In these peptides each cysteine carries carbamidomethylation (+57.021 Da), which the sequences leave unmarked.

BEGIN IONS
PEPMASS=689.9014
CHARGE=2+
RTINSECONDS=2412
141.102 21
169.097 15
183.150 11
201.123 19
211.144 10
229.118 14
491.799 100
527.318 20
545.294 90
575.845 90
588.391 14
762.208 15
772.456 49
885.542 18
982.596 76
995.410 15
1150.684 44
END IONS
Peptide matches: {"VEPAPLKVPTAEK": 0.99}
PTMs: none | Elemental formula: C63H107N15O19 | Precursor error: +1.1 ppm | Share of listed intensity explained: 93% | Backbone bonds with an ion: 6 of 12 | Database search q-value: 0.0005
Assigned peaks:
int(PA-CO)	141.102
int(PA)	169.097
int(PL-CO)	183.150
a(2)	201.123
int(PL)	211.144
b(2)	229.118
y(9)++	491.799
y(10)++	527.318
y(5)	545.294
y(11)++	575.845
y(7)	772.456
y(8)	885.542
y(9)	982.596
y(11)	1150.684

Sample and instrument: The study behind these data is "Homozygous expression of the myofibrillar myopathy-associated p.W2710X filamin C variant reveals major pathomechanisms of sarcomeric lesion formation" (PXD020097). Organism of origin: Mus musculus. Sample details: material: soleus muscle fiber sarcoplasm, laser-microdissected; extract: tryptic digest. Enzymatic digestion was performed using trypsin. MS instrument: Q Exactive.